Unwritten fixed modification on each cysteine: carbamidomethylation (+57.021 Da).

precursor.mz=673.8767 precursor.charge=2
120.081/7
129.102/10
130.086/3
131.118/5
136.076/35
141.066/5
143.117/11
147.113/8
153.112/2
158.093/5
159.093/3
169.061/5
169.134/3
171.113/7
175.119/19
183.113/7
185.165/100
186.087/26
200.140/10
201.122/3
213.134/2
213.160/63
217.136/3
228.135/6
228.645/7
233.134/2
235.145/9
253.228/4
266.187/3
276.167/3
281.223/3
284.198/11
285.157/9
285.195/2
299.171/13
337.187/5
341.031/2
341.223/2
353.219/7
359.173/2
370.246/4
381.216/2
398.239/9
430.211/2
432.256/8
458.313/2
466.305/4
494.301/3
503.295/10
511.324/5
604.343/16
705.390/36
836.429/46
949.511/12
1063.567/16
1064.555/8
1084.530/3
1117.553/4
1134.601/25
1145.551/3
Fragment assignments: 175.119 [y1], 276.167 [y2], 432.256 [y4], 503.295 [y5], 604.343 [y6], 705.390 [y7], 836.429 [y8], 949.511 [y9], 1063.567 [y10], 1134.601 [y11], 213.160 [b2], 284.198 [b3], 398.239 [b4], 511.324 [b5], 158.093 [y1-17], 266.187 [b3-18], 381.216 [b4-17], 494.301 [b5-17], 185.165 [a2], 370.246 [a4], 143.117 [internal-VA-28], 171.113 [internal-VA], 183.113 [internal-VT-18], 186.087 [internal-AN], 200.140 [internal-NL-28], 201.122 [internal-VT], 228.135 [internal-NL], 285.157 [internal-VAN], 299.171 [internal-ANL], 359.173 [internal-NLM], 430.211 [internal-ANLM]
ID: LVANLMTTAGVTR - secure, 99%
Chemical formula: C57H103N17O18S | Precursor mass error: +0.1 ppm | Cleavages seen: 10 of 12 | Observed mass: 1345.739 Da | Residues whose order the peaks leave open: L1-V2, G10-V11

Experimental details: For digestion, trypsin was used. Tandem mass spectra were obtained on Q Exactive HF by means of HCD fragmentation.